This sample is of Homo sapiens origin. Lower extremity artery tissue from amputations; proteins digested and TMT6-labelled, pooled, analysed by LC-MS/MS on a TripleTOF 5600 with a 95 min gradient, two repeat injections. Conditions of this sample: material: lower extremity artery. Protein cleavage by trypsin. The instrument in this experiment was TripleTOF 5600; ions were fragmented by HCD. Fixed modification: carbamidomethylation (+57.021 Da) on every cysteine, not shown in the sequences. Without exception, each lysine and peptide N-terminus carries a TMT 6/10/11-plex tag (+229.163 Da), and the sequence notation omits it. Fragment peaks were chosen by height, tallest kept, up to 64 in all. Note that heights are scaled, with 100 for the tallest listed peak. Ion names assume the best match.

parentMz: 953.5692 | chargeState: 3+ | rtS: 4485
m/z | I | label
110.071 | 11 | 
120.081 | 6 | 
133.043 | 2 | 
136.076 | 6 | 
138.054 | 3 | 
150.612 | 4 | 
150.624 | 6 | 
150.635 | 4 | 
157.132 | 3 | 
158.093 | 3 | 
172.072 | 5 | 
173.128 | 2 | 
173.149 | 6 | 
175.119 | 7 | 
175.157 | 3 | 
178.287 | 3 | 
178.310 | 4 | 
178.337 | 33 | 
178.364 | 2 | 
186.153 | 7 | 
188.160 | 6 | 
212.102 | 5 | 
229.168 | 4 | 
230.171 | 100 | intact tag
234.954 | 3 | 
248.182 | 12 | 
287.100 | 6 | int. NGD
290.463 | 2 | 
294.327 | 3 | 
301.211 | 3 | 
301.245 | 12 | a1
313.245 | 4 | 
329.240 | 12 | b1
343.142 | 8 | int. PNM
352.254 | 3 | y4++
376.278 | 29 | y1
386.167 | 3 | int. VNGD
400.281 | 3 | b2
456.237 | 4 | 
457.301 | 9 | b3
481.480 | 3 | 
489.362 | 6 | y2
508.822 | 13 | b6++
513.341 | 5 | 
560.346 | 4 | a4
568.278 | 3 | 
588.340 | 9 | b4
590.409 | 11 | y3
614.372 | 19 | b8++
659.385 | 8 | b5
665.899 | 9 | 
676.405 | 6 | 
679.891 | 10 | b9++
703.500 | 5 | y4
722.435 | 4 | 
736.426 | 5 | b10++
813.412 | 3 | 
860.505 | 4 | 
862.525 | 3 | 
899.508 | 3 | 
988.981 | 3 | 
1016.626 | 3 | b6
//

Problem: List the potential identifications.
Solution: VAGMAKPNMIISVNGDVITIK
Confidence in the match: 99%

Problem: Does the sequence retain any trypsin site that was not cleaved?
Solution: It has none.

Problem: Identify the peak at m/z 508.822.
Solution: Ion b6++ is the peak at m/z 508.822: the first 6 residues (VAGMAK), charge 2+.

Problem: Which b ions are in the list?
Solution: b1, b2, b3, b4, b5, b6, b8, b9 and b10.